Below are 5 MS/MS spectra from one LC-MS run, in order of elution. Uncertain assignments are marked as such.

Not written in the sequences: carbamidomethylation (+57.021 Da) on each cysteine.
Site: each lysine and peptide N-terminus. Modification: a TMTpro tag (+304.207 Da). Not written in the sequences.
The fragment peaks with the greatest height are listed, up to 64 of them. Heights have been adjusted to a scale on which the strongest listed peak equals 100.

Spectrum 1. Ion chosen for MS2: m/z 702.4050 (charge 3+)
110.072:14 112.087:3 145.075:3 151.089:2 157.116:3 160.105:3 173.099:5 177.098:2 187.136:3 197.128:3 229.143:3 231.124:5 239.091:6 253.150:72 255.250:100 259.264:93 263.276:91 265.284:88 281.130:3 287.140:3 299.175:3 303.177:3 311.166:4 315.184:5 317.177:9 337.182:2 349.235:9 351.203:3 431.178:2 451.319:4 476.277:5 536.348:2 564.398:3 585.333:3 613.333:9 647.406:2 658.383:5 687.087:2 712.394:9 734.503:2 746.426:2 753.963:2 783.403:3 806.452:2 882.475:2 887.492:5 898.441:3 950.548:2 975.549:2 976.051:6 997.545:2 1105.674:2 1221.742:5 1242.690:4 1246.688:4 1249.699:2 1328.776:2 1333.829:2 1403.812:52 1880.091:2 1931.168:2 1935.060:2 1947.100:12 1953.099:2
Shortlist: {"GNHVWVGTDTGILK": 0.90}
Modified residues: only the fixed ones
From protein: WD repeat-containing protein 74 (Wdr74, G3IHN4)
Position in protein: 8-21
What each peak is:
110.072 14 immonium H
112.087 3 n/a
145.075 3 n/a
151.089 2 n/a
157.116 3 n/a
160.105 3 n/a
173.099 5 n/a
177.098 2 n/a
187.136 3 n/a
197.128 3 n/a
229.143 3 n/a
231.124 5 n/a
239.091 6 n/a
253.150 72 n/a
255.250 100 n/a
259.264 93 n/a
263.276 91 n/a
265.284 88 n/a
281.130 3 n/a
287.140 3 n/a
299.175 3 n/a
303.177 3 n/a
311.166 4 n/a
315.184 5 n/a
317.177 9 n/a
337.182 2 n/a
349.235 9 n/a
351.203 3 n/a
431.178 2 n/a
451.319 4 y1
476.277 5 b2
536.348 2 n/a
564.398 3 y2
585.333 3 a3
613.333 9 b3
647.406 2 n/a
658.383 5 n/a
687.087 2 n/a
712.394 9 b4
734.503 2 y4
746.426 2 n/a
753.963 2 n/a
783.403 3 n/a
806.452 2 y12-H2O^2
882.475 2 n/a
887.492 5 n/a
898.441 3 n/a
950.548 2 n/a
975.549 2 n/a
976.051 6 n/a
997.545 2 b6
1105.674 2 n/a
1221.742 5 n/a
1242.690 4 n/a
1246.688 4 n/a
1249.699 2 n/a
1328.776 2 n/a
1333.829 2 n/a
1403.812 52 n/a
1880.091 2 n/a
1931.168 2 n/a
1935.060 2 n/a
1947.100 12 n/a
1953.099 2 n/a

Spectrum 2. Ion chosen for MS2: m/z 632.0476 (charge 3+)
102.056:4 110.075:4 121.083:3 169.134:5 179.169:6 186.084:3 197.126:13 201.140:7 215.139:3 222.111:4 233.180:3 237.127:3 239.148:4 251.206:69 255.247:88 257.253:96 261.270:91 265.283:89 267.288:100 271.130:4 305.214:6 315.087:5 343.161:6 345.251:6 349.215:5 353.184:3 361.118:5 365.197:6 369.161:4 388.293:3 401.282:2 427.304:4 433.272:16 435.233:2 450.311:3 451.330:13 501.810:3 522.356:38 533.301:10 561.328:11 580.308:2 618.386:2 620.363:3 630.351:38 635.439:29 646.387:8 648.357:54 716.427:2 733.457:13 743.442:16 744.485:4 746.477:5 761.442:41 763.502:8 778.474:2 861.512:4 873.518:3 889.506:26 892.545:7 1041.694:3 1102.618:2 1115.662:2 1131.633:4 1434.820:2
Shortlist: {"QQSIQLEQLAK": 0.99}
Modified residues: only the fixed ones
What each peak is:
102.056 4 immonium E
110.075 4 n/a
121.083 3 n/a
169.134 5 n/a
179.169 6 n/a
186.084 3 n/a
197.126 13 n/a
201.140 7 n/a
215.139 3 n/a
222.111 4 n/a
233.180 3 n/a
237.127 3 n/a
239.148 4 n/a
251.206 69 n/a
255.247 88 n/a
257.253 96 n/a
261.270 91 n/a
265.283 89 n/a
267.288 100 n/a
271.130 4 n/a
305.214 6 cleaved tag
315.087 5 n/a
343.161 6 n/a
345.251 6 n/a
349.215 5 n/a
353.184 3 n/a
361.118 5 n/a
365.197 6 n/a
369.161 4 n/a
388.293 3 n/a
401.282 2 n/a
427.304 4 n/a
433.272 16 b1
435.233 2 n/a
450.311 3 n/a
451.330 13 n/a
501.810 3 n/a
522.356 38 y2
533.301 10 n/a
561.328 11 b2
580.308 2 n/a
618.386 2 n/a
620.363 3 a3
630.351 38 b3-H2O
635.439 29 y3
646.387 8 n/a
648.357 54 b3
716.427 2 n/a
733.457 13 n/a
743.442 16 b4-H2O
744.485 4 n/a
746.477 5 y4-NH3
761.442 41 b4
763.502 8 y4
778.474 2 n/a
861.512 4 a5
873.518 3 n/a
889.506 26 b5
892.545 7 y5
1041.694 3 n/a
1102.618 2 n/a
1115.662 2 y7-H2O
1131.633 4 b7
1434.820 2 n/a

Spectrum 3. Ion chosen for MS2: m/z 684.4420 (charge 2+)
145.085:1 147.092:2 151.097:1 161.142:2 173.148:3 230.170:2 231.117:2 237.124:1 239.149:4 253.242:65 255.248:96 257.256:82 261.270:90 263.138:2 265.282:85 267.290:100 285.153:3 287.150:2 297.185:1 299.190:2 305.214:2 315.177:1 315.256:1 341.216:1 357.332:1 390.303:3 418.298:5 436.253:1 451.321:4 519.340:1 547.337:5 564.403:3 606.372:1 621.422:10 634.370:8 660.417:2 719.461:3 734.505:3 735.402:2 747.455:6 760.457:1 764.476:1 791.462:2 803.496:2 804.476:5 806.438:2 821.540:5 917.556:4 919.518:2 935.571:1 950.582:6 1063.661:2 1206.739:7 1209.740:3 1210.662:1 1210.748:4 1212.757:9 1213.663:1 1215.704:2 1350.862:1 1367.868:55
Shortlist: {"IESIGLK": 0.80}
What each peak is:
145.085 1 n/a
147.092 2 n/a
151.097 1 n/a
161.142 2 n/a
173.148 3 n/a
230.170 2 n/a
231.117 2 n/a
237.124 1 n/a
239.149 4 n/a
253.242 65 n/a
255.248 96 n/a
257.256 82 n/a
261.270 90 n/a
263.138 2 n/a
265.282 85 n/a
267.290 100 n/a
285.153 3 n/a
287.150 2 n/a
297.185 1 n/a
299.190 2 n/a
305.214 2 cleaved tag
315.177 1 n/a
315.256 1 n/a
341.216 1 n/a
357.332 1 n/a
390.303 3 a1
418.298 5 b1
436.253 1 n/a
451.321 4 y1
519.340 1 a2
547.337 5 b2
564.403 3 y2
606.372 1 a3
621.422 10 y3
634.370 8 b3
660.417 2 n/a
719.461 3 a4
734.505 3 y4
735.402 2 n/a
747.455 6 b4
760.457 1 n/a
764.476 1 n/a
791.462 2 n/a
803.496 2 n/a
804.476 5 b5
806.438 2 n/a
821.540 5 y5
917.556 4 b6
919.518 2 n/a
935.571 1 n/a
950.582 6 y6
1063.661 2 n/a
1206.739 7 n/a
1209.740 3 n/a
1210.662 1 n/a
1210.748 4 n/a
1212.757 9 n/a
1213.663 1 n/a
1215.704 2 n/a
1350.862 1 n/a
1367.868 55 precursor

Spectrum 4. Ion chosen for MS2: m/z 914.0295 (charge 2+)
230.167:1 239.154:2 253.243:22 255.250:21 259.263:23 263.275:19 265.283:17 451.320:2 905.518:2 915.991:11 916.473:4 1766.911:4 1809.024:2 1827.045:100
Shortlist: {"AAGGFTPDELLK": 0.60}
What each peak is:
230.167 1 n/a
239.154 2 n/a
253.243 22 n/a
255.250 21 n/a
259.263 23 n/a
263.275 19 n/a
265.283 17 n/a
451.320 2 y1
905.518 2 precursor-NH3^2
915.991 11 n/a
916.473 4 n/a
1766.911 4 n/a
1809.024 2 n/a
1827.045 100 precursor

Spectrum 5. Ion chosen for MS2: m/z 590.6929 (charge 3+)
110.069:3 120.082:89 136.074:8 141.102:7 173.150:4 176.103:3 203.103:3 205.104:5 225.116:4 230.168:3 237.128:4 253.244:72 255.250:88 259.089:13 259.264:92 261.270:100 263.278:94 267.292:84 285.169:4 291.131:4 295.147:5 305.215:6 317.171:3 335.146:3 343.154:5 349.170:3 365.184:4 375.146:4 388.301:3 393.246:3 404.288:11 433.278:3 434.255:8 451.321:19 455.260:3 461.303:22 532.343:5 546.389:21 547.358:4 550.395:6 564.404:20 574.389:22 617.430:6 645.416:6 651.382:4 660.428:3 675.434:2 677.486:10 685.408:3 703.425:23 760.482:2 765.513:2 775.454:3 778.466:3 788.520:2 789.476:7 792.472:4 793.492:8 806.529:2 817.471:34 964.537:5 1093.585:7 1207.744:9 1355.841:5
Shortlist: {"VGIENFELLK": 0.99}
Modified residues: only the fixed ones
From protein: Ribosomal protein S6 kinase (Rps6ka5, A0A8C2QJK4)
Position in protein: 44-53
What each peak is:
110.069 3 n/a
120.082 89 immonium F
136.074 8 n/a
141.102 7 n/a
173.150 4 n/a
176.103 3 n/a
203.103 3 n/a
205.104 5 n/a
225.116 4 n/a
230.168 3 n/a
237.128 4 n/a
253.244 72 n/a
255.250 88 n/a
259.089 13 n/a
259.264 92 n/a
261.270 100 n/a
263.278 94 n/a
267.292 84 n/a
285.169 4 n/a
291.131 4 n/a
295.147 5 n/a
305.215 6 cleaved tag
317.171 3 n/a
335.146 3 n/a
343.154 5 n/a
349.170 3 n/a
365.184 4 n/a
375.146 4 n/a
388.301 3 n/a
393.246 3 n/a
404.288 11 b1
433.278 3 n/a
434.255 8 n/a
451.321 19 y1
455.260 3 n/a
461.303 22 b2
532.343 5 n/a
546.389 21 a3
547.358 4 n/a
550.395 6 n/a
564.404 20 y2
574.389 22 b3
617.430 6 n/a
645.416 6 n/a
651.382 4 n/a
660.428 3 n/a
675.434 2 a4
677.486 10 y3
685.408 3 n/a
703.425 23 b4
760.482 2 n/a
765.513 2 n/a
775.454 3 n/a
778.466 3 n/a
788.520 2 y4-H2O
789.476 7 a5
792.472 4 n/a
793.492 8 n/a
806.529 2 y4
817.471 34 b5
964.537 5 b6
1093.585 7 b7
1207.744 9 n/a
1355.841 5 n/a

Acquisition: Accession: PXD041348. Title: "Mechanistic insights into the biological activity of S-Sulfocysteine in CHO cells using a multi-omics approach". The biological material was derived from Cricetulus griseus. The sample: run type: fraction series; strain: CHO-K1 GS; material: cells; extract: tryptic peptides, high pH reversed-phase fraction; fraction: fraction 3. Protein cleavage by trypsin. Data acquired on timsTOF Pro.